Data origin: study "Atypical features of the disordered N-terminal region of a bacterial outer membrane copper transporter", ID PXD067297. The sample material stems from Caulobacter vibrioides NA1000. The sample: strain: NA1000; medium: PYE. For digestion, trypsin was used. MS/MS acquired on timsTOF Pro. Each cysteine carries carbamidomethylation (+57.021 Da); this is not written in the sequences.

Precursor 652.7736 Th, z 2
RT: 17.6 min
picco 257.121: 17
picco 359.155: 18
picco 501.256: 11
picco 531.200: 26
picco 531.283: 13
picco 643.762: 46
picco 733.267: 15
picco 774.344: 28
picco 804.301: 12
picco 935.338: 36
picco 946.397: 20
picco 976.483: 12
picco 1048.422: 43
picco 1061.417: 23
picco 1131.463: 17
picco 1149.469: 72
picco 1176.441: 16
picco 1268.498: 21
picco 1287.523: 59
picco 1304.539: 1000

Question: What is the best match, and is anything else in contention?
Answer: KDDGDSDAMLTH
How sure: confident, 99%

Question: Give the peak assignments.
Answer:
257.121	y2
359.155	b3
531.200	b5
643.762	parent-H2O++
733.267	b7
774.344	y7
804.301	b8
935.338	b9
946.397	y9
1048.422	b10
1061.417	y10
1131.463	b11-H2O
1149.469	b11
1176.441	y11
1304.539	parent

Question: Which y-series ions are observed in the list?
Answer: y2, y7, y9, y10 and y11.

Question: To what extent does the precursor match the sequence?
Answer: Referenced to the computed m/z of 652.7748, the error is -1.8 ppm.